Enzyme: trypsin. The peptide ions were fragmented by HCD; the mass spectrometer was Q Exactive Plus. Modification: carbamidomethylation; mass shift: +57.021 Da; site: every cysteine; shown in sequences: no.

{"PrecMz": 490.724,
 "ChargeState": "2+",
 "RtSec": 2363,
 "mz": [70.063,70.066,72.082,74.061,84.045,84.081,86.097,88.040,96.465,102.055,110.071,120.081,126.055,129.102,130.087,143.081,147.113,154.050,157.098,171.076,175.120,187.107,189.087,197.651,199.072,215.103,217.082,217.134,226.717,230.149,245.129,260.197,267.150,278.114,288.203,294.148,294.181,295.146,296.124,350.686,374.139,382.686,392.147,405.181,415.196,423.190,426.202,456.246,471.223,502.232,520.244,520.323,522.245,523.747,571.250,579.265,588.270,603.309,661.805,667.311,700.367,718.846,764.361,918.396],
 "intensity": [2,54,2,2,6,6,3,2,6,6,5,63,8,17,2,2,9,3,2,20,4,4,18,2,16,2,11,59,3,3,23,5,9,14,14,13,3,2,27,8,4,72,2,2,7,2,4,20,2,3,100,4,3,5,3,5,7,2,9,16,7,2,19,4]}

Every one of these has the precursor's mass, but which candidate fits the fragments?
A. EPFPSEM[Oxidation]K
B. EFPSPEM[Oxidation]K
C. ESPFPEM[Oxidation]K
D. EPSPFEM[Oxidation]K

Final answer: C, ESPFPEM[Oxidation]K. The number of matched b and y ions is 5 for A, 5 for B, 9 for C and 5 for D.

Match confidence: 0.99
Assigned peaks: 70.07 = imm. P; 84.05 = imm. E-H2O; 84.08 = imm. K-NH3; 102.06 = a1; 120.08 = imm. F; 129.10 = y1-H2O; 130.09 = y1-NH3; 147.11 = y1; 189.09 = a2; 199.07 = b2-H2O; 217.08 = b2; 217.13 = internal PF-CO; 230.15 = y2-CH4SO; 245.13 = internal PF; 294.15 = y2; 296.12 = b3-H2O; 350.69 = y6-CH4SO++; 374.14 = internal PEM[Oxidation]; 382.69 = y6++; 405.18 = y3-H2O; 423.19 = y3; 426.20 = y7++; 456.25 = y4-CH4SO; 471.22 = internal PFPE; 502.23 = y4-H2O; 520.24 = y4; 667.31 = y5; 700.37 = y6-CH4SO; 764.36 = y6